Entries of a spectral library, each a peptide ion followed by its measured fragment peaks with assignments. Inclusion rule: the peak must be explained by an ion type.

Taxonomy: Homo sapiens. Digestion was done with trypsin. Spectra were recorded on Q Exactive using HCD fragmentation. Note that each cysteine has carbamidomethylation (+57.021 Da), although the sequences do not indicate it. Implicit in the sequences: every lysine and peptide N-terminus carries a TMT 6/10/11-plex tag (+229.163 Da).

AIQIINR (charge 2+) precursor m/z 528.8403
158.092;137 (y(1)-NH3)
175.119;536 (y(1))
230.170;983 (whole tag)
242.150;135 (int IQ)
272.135;159 (y(2)-NH3)
273.212;318 (a(1))
301.207;999 (b(1))
355.234;73 (int IQI)
386.296;177 (a(2))
414.291;537 (b(2))
515.331;75 (y(4))
520.325;87 (precursor-NH3 2+)
542.350;898 (b(3))
627.436;104 (a(4))
643.388;121 (y(5))
655.435;489 (b(4))
756.474;169 (y(6))
768.518;79 (b(5))
How sure: 99%

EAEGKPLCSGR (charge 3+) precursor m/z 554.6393
158.093;143 (y(1)-NH3)
175.119;262 (y(1))
230.170;999 (whole tag)
331.218;130 (a(1))
359.213;263 (b(1))
430.250;122 (b(2))
487.289;620 (b(5) 2+)
552.312;411 (y(8) 2+)
559.293;212 (b(3))
592.358;223 (b(7) 2+)
652.351;253 (y(10) 2+)
689.341;441 (y(6))
715.890;121 (b(9) 2+)
How sure: 99%